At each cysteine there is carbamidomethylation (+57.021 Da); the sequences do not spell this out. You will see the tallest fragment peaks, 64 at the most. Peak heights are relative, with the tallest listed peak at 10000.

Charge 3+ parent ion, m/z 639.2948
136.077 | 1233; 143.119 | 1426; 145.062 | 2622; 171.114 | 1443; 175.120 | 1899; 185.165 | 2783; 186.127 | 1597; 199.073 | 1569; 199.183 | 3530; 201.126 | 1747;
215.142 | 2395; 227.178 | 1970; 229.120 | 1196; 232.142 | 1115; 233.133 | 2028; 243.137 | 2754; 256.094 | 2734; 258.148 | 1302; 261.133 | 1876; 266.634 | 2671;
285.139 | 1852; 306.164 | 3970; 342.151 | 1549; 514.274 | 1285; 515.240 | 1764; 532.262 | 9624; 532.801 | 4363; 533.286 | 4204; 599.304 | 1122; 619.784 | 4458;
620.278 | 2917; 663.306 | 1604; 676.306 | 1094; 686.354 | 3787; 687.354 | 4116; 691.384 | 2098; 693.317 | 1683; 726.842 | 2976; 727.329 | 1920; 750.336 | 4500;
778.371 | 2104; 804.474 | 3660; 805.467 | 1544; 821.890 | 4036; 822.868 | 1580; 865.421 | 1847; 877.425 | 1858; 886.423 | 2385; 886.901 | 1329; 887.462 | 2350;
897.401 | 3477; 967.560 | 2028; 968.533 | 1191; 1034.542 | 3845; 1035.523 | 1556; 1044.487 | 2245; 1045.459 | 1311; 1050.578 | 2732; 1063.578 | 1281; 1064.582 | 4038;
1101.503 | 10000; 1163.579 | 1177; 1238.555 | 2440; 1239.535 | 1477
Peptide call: GSESAVFHGFFSMPEMR 0.99
Mods: none
Theoretical neutral mass: 1914.8393 Da
Precursor error: +12.1 ppm
Intensity explained: 40%
Protein match: Integrin alpha-3 (ITGA3, P26006)
Position in protein: 533-549
Organism: Homo sapiens
Observed mass: 1914.863 Da
Residues the ladder does not order: G1-S2, A5-V6, P14-E15
Fragment annotation: 175.120 (y1 +R), 306.164 (y2 +M), 532.262 (y4 +PE), 266.634 (y4^2), 663.306 (y5 +M), 750.336 (y6 +S), 897.401 (y7 +F), 1044.487 (y8 +F), 1101.503 (y9 +G), 1238.555 (y10 +H), 619.784 (y10^2), 693.317 (y11^2 +F), 778.371 (y13^2 +AV), 821.890 (y14^2 +S), 886.423 (y15^2 +E), 145.062 (b2 +GS), 515.240 (y4-17), 256.094 (b3-18), 258.148 (int(SAV))

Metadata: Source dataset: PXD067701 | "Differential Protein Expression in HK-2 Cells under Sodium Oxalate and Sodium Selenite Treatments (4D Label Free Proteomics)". This one is from Homo sapiens. Conditions of this sample: strain: HK-2; material: cells. The proteins underwent trypsin digestion. The mass spectrometer used was Q Exactive, with HCD as the fragmentation method.